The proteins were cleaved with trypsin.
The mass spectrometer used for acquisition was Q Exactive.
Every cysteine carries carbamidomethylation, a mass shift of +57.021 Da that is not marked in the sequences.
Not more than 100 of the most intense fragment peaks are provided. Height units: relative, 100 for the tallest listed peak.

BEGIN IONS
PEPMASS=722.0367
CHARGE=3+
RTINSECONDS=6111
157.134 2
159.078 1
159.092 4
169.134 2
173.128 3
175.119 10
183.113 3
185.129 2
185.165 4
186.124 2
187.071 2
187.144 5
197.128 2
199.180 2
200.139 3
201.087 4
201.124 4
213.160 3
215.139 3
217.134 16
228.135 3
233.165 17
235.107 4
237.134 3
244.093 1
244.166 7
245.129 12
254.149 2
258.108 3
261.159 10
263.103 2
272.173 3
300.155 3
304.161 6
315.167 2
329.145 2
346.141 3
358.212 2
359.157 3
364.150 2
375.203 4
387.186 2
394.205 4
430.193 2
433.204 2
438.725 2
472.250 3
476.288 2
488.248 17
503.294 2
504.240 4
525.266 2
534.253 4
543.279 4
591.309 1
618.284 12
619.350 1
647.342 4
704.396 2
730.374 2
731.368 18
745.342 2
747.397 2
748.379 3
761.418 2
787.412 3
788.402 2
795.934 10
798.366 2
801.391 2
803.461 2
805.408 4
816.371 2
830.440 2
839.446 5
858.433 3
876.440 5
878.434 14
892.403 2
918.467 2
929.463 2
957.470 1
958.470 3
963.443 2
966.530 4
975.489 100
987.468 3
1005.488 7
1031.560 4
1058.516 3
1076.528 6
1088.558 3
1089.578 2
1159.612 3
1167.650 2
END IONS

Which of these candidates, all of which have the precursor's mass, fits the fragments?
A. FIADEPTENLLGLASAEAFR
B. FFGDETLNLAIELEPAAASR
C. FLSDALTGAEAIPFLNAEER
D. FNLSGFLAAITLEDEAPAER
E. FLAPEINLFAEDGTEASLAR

C. Match counts for b and y ions: 2 for A, 2 for B, 17 for C, 5 for D and 3 for E.

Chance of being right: 0.99
Fragment annotation: internal AL-CO 157.134; internal TG 159.078; internal LS-CO 173.128; y1 175.119; internal LS-H2O 183.113; internal AL 185.129; internal DA 187.071; internal LT-CO 187.144; internal LT-H2O 197.128; internal LN-CO 200.139; internal AE 201.087; internal LS 201.124; internal LT 215.139; internal PF-CO 217.134; internal LN 228.135; a2 233.165; internal PF 245.129; internal GAE 258.108; b2 261.159; internal DAL 300.155; y2 304.161; internal GAEA 329.145; internal IPF 358.212; internal TGAE 359.157; internal FLN 375.203; internal LSDA 387.186; y3 433.204; y8++ 488.248; y4 504.240; b5 534.253; y5 618.284; b6 647.342; b7-H2O 730.374; y6 731.368; b8 805.408; b9-H2O 858.433; b9 876.440; y7 878.434; y8-H2O 957.470; y8-NH3 958.470; y8 975.489; b10 1005.488; b11-H2O 1058.516; b11 1076.528; y10 1159.612